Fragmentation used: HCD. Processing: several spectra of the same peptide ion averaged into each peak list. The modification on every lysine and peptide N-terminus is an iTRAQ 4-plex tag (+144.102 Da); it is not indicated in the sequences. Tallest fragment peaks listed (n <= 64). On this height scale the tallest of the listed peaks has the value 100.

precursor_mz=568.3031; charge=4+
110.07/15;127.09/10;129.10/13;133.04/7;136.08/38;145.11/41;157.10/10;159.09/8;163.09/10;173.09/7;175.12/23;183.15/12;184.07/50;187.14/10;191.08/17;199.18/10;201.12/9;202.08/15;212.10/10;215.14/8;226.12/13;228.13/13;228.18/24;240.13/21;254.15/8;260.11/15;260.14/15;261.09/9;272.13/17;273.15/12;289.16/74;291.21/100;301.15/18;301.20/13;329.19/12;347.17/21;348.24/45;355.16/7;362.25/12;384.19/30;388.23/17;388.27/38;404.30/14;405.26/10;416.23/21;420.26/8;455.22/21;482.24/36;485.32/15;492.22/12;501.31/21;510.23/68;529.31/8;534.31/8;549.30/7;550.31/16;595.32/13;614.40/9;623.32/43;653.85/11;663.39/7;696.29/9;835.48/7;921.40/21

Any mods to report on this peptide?
No.

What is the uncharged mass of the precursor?
From (m/z − 1.00728) × 4 we get 2269.183 Da.

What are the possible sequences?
{"DSYLIIDKLPQEYDNR": "99%"}

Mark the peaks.
289.16 y2, 510.23 b3, 623.32 b4, 145.11 whole tag, 136.08 immonium Y, 482.24 a3, 175.12 y1, 501.31 int(IDK), 921.40 y7, 347.17 b2, 272.13 y2-17, 260.14 b1, 595.32 a4, 492.22 b3-18, 653.85 y9^2, 696.29 y5, 614.40 int(IIDK), 355.16 int(PQE)

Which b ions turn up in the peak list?
b1, b2, b3 and b4.

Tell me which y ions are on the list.
y1, y2, y5, y7 and y9.

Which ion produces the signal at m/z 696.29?
m/z 696.29 is labelled y5, which refers to the last 5 residues (EYDNR), charge 1+.